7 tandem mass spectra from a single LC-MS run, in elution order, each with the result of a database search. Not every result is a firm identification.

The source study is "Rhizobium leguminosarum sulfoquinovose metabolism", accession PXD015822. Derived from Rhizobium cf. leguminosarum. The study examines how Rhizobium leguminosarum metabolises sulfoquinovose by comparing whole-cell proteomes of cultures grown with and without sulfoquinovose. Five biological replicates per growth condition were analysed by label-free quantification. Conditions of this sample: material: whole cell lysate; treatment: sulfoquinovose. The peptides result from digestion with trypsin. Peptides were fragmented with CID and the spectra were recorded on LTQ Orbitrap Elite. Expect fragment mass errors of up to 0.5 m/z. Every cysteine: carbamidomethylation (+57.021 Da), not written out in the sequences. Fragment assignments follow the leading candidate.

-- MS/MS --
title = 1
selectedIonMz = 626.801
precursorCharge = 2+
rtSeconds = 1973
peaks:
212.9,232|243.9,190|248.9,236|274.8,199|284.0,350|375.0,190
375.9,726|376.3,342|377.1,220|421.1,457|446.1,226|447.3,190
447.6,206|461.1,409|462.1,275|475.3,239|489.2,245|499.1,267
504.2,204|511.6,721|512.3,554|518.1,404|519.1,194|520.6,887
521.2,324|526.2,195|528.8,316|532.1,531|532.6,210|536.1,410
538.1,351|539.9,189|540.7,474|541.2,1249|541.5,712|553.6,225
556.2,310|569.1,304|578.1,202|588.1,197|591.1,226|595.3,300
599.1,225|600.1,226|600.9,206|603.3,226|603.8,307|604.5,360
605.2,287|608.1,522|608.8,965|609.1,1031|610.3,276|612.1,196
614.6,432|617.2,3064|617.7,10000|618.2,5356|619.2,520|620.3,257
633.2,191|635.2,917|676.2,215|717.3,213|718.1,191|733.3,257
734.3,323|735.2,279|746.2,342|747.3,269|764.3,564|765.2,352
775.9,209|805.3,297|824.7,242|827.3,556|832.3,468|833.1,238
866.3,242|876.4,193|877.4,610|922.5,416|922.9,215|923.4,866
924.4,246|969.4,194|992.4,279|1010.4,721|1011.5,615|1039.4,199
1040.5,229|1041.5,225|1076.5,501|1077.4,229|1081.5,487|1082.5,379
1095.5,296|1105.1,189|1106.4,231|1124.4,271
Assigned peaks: y(3) 421.1, y(4) 536.1, y(5) 635.2, y(6) 764.3, y(7) 877.4, y(8) 1040.5, y(8)^2 520.6, b(4) 489.2, b(6) 717.3, b(7) 832.3, b(8) 969.4, b(9) 1106.4, b(5)-H2O 600.1, precursor-H2O^2 617.7, y(6) isotope 765.2
Assignment: PDYIEVDHHK (confident, 99%)
Explained intensity: 30%
Backbone bonds with an ion: 8 of 9
Order taken from the database: P1-D2

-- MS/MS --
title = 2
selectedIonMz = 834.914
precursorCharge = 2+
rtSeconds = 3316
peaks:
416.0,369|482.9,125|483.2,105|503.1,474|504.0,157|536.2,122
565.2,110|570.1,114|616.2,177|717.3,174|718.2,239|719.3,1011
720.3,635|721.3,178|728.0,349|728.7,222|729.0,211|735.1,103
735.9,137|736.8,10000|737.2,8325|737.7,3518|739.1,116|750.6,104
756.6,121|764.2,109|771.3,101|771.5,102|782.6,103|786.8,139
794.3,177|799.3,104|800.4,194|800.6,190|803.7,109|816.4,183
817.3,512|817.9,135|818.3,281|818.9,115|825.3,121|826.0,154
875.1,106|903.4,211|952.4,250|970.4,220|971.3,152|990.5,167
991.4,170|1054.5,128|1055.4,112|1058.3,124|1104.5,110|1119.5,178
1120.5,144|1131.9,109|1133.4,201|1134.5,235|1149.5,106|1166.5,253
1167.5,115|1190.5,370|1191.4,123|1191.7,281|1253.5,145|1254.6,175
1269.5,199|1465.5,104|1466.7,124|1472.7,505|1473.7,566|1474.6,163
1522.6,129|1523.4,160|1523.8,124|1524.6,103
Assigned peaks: y(4) 416.0, y(5) 503.1, y(8) 903.4, y(11) 1190.5, y(14) 1472.7, y(14)^2 736.8, b(9) 952.4, b(11) 1166.5, y(5) isotope 504.0, b(11) isotope 1167.5, y(11) isotope 1191.4, y(14) isotope 1473.7
Assignment: PVPGQAESWTISPDGK (confident, 99%)
Explained intensity: 37%
Backbone bonds with an ion: 6 of 15
Order taken from the database: P1-V2, P3-Q5, A6-S8, T10-I11, P13-K16

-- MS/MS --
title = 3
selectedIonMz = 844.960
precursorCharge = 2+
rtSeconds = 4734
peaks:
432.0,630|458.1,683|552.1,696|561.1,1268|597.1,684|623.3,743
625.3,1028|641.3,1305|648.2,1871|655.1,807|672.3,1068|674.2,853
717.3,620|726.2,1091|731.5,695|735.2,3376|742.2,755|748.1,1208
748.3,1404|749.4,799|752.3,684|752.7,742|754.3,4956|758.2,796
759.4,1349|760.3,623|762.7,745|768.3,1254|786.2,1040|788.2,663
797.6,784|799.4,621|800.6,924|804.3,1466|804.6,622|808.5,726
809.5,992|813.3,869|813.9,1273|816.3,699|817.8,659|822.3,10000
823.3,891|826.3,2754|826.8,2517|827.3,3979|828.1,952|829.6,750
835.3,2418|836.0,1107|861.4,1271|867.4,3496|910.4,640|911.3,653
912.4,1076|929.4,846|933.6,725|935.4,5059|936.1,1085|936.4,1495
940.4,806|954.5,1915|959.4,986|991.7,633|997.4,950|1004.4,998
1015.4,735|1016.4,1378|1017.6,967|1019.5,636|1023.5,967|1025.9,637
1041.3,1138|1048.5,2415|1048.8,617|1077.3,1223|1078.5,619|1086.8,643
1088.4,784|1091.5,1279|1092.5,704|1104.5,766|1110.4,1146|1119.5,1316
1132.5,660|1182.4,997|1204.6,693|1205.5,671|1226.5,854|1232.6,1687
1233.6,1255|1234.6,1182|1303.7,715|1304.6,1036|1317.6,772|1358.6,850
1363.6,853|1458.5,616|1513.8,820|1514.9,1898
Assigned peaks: y(7) 759.4, y(9) 959.4, y(12) 1232.6, y(13) 1303.7, b(9) 816.3, b(10) 929.4, b(16) 1513.8, b(7) or y(6) 672.3, y(10) or b(11) 1016.4, precursor-H2O^2 835.3, y(7) isotope 760.3, y(12) isotope 1233.6
Assignment: ALTVATDGSLSAEALIR selected as M+1 (leaning, 80%)

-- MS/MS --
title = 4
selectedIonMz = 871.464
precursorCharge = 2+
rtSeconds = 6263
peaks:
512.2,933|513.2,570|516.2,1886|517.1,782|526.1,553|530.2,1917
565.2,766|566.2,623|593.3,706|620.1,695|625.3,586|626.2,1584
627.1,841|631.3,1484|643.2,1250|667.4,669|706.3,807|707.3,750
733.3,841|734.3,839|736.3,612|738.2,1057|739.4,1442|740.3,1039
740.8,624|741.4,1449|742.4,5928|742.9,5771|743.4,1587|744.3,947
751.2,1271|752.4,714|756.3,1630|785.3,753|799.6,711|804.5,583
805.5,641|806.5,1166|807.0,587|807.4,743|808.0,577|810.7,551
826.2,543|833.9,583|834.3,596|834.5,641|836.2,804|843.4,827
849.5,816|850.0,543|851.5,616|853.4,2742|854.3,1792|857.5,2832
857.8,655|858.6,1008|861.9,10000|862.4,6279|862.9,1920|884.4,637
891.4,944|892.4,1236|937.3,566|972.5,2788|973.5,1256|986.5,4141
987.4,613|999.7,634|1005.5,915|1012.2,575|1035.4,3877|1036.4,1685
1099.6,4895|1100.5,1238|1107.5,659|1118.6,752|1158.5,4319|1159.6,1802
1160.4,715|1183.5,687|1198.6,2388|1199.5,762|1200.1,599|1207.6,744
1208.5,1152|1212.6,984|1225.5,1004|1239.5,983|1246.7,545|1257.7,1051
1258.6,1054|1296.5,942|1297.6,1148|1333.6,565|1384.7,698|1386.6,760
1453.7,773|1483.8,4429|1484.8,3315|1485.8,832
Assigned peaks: y(5) 530.2, y(9) 986.5, y(10) 1099.6, y(11) 1198.6, y(12) 1384.7, b(11) 1212.6, b(14) 1453.7, y(5)-H2O 512.2, b(5)-H2O 526.1, b(6)-NH3 626.2, b(7)-H2O 738.2, a(5) 516.2, b(6) or y(6) 643.2, b(7)-NH3 or y(7)-NH3 739.4, b(7) or y(7) 756.3, b(8)-H2O or y(8)-H2O 853.4, precursor-H2O^2 862.4, b(6)-NH3 isotope 627.1, y(9) isotope 987.4, y(10) isotope 1100.5, y(11) isotope 1199.5
Assignment: TAANWVIN(deam)DLLGALNR (tentative, 40%) or EKPEVWDILDEVIR selected as M+1 (doubtful, 5%)
More than one peptide fits the precursor and some of the fragments.

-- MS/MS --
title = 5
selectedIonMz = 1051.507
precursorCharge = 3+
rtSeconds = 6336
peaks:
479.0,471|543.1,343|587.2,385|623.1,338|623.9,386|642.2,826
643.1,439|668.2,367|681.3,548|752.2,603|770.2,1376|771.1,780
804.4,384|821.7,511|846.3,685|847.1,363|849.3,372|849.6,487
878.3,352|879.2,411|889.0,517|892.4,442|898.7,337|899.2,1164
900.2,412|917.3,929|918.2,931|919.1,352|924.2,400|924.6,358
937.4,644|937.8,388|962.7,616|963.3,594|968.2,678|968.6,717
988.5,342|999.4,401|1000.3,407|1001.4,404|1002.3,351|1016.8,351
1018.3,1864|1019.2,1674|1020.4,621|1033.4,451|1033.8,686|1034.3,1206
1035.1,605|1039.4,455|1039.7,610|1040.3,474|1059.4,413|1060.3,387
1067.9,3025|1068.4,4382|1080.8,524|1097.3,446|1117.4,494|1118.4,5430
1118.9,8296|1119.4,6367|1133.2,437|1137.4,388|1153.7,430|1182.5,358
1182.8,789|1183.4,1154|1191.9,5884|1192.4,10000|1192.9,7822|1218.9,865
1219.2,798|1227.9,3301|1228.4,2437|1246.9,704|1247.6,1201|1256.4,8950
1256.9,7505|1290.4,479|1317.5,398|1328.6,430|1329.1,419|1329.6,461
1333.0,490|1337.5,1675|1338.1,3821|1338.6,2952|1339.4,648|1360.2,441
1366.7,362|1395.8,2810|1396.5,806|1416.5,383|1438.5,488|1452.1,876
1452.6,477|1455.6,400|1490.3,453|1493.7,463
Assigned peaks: y(5) 587.2, y(8) 846.3, y(13) 1317.5, y(17)^2 849.3, y(22)^2 1118.9, y(23)^2 1192.4, y(24)^2 1227.9, y(25)^2 1256.4, y(26)^2 1338.1, y(28)^2 1452.1, b(4) 479.0, b(5) 642.2, b(7) 770.2, b(8) 917.3, b(11) 1228.4, b(13) 1455.6, b(17)^2 918.2, b(23)^2 1182.5, b(7)-H2O 752.2, b(12)-H2O 1338.6, b(8)-H2O or y(18)^2 899.2, y(10) or b(9) 1018.3, y(21)^2 or b(20)^2 1067.9, y(23)-NH3^2 or y(23)-H2O^2 1183.4, y(24)-NH3^2 or y(24)-H2O^2 1218.9, b(5) isotope 643.1, b(7) isotope 771.1, y(8) isotope 847.1
Assignment: SYLDYGAFTPIQVAATHALN(deam)GDGSDIAEVR (tentative, 50%)

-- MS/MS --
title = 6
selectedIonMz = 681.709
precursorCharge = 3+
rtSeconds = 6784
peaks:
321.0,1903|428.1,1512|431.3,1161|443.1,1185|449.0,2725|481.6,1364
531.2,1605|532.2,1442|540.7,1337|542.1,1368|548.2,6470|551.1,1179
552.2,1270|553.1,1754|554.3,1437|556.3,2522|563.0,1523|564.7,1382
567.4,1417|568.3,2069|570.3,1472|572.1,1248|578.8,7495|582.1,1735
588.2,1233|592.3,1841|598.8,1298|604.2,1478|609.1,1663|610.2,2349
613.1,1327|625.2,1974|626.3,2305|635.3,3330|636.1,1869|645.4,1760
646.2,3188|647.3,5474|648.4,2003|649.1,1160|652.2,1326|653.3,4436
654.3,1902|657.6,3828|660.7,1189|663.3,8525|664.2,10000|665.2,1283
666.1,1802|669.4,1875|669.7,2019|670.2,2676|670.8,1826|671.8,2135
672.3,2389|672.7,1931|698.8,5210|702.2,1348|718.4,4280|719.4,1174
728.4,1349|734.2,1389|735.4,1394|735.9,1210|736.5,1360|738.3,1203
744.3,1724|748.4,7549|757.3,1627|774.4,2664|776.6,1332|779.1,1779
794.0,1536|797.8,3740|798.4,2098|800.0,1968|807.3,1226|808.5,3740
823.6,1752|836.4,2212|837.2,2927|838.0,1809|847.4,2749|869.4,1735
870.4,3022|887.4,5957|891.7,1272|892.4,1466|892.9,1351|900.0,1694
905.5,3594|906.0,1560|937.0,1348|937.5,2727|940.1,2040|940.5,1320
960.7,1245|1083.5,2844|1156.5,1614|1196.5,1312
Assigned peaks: y(5) 548.2, y(6) 647.3, y(7) 718.4, y(8) 847.4, y(11)^2 578.8, y(12)^2 635.3, y(14)^2 744.3, y(15)^2 808.5, b(5) 556.3, b(7) 774.4, b(8) 887.4, b(10) 1083.5, b(11)^2 598.8, b(12)^2 663.3, b(13)^2 698.8, b(14)^2 748.4, b(15)^2 797.8, b(17)^2 905.5, y(5)-NH3 531.2, b(6)-H2O 625.2, b(7)-NH3 757.3, b(8)-H2O 869.4, b(8)-NH3 870.4, y(6) isotope 648.4, y(7) isotope 719.4
Assignment: LSNLQSMLPVLEAVVQSSK (confident, 99%)
Explained intensity: 40%
Backbone bonds with an ion: 11 of 18
Order taken from the database: L1-L4, S6-M7, P9-V10, Q16-S17, S18-K19

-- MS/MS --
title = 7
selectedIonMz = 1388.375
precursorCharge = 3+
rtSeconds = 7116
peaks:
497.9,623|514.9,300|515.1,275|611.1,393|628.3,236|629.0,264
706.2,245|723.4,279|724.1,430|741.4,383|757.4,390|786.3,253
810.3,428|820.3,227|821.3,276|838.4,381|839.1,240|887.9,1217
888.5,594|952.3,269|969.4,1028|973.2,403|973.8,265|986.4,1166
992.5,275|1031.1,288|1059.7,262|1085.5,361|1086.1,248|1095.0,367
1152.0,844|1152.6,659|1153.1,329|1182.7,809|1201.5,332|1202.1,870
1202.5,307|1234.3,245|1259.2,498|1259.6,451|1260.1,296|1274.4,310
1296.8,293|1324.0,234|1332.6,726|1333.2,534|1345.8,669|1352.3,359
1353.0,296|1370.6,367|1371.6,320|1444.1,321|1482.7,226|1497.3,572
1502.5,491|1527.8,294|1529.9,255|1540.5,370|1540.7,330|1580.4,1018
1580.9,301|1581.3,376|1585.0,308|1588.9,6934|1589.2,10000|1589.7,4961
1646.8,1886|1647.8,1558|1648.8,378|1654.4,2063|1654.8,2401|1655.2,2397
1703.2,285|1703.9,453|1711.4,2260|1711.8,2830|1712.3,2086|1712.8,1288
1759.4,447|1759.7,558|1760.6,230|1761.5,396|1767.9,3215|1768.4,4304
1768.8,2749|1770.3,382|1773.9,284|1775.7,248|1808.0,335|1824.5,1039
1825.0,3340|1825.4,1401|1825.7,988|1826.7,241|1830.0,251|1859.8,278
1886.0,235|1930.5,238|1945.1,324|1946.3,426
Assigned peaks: y(7) 757.4, y(11) 1182.7, y(12) 1345.8, y(15) 1646.8, y(16)^2 887.9, y(18) 1945.1, y(21)^2 1152.0, y(22)^2 1202.1, y(28)^2 1540.5, y(29)^2 1589.2, y(30)^2 1654.8, y(31)^2 1711.8, y(32)^2 1768.4, y(33)^2 1825.0, b(5) 515.1, b(6) 628.3, b(7) 741.4, b(9) 986.4, b(17) 1859.8, b(7)-H2O 723.4, b(8)-NH3 838.4, b(9)-NH3 969.4, y(15) isotope 1647.8, y(18) isotope 1946.3
Assignment: N(deam)GDNIILNMPSNITFDVDQDAVKPGFYPTLNSVAIVLR selected as M+1 (leaning, 75%) or NGDN(deam)IILNMPSNITFDVDQDAVKPGFYPTLNSVAIVLR selected as M+1 (doubtful, 15%)